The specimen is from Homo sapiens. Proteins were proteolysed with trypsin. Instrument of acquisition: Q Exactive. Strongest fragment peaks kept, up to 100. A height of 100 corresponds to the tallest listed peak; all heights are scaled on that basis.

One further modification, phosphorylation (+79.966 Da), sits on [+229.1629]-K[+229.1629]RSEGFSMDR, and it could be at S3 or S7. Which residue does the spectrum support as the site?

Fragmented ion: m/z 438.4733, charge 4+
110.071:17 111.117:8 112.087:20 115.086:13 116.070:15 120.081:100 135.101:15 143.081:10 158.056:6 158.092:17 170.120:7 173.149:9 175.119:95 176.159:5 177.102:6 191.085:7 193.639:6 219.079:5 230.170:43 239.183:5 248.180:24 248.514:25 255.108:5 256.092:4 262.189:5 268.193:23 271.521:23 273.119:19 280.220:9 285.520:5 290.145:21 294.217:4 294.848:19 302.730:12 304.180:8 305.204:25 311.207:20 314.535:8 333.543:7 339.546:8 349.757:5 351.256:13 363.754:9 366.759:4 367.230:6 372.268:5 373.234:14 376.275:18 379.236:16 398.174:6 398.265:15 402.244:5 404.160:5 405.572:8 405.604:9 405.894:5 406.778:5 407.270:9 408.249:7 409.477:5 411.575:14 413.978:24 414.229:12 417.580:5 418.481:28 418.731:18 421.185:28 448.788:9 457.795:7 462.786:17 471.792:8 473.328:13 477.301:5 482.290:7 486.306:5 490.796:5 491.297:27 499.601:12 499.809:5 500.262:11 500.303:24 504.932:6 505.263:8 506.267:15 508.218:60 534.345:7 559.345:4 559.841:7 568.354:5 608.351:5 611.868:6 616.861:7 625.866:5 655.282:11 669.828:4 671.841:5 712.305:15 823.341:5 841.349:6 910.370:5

With the modification at S3, the peptide reads [+229.1629]-K[+229.1629]RS[+79.9663]EGFSMDR. It is S3, and not S7, that fits y4+ at 508.218, y5+ at 655.282 and y6+ at 712.305.

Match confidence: 0.99
Fragment annotation: 112.09 (imm R-NH3), 120.08 (imm F), 158.09 (y1-NH3+), 175.12 (y1+), 230.17 (intact tag), 248.51 (b2+++), 273.12 (y2-NH3+), 290.15 (y2+), 294.22 (b1++), 304.18 (b3+++), 363.75 (b2-NH3++), 372.27 (b2++), 404.16 (y3-NH3+), 406.78 (b3-H3PO4++), 413.98 (prec-H3PO4++++), 414.23 (prec-H3PO4++++ M+1), 421.19 (y3+), 499.81 (b5-H3PO4++), 508.22 (y4+), 616.86 (b7-H3PO4++), 655.28 (y5+), 712.31 (y6+), 823.34 (y7-H2O+), 841.35 (y7+), 910.37 (y8-H3PO4+)